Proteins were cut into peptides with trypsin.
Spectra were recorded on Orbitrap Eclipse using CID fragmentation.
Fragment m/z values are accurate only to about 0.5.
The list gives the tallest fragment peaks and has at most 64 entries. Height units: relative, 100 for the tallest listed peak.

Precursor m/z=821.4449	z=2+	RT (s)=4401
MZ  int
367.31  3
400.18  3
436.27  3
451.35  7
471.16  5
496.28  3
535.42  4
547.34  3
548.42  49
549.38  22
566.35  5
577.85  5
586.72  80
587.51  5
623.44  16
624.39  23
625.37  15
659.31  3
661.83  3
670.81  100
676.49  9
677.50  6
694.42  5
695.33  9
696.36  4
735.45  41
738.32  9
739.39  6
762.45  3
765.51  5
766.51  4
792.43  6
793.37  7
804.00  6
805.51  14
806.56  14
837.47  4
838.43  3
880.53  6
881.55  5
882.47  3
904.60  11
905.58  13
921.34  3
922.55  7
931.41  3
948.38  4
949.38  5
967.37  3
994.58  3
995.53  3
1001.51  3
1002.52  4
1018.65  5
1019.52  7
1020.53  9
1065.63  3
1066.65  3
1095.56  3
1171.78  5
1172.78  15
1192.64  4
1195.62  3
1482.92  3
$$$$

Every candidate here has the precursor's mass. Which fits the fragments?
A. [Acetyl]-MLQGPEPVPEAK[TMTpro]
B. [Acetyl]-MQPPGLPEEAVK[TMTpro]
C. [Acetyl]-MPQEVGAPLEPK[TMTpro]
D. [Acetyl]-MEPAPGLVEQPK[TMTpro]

Result: D, [Acetyl]-MEPAPGLVEQPK[TMTpro].

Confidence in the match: 0.99
Explained peaks: b3 400.18 | y1 451.35 | b4 471.16 | y2 548.42 | y2 13C 549.38 | y8^2 586.72 | y10^2 670.81 | y3 676.49 | b7 738.32 | y4 805.51 | b8 837.47 | y5 904.60 | y8 1171.78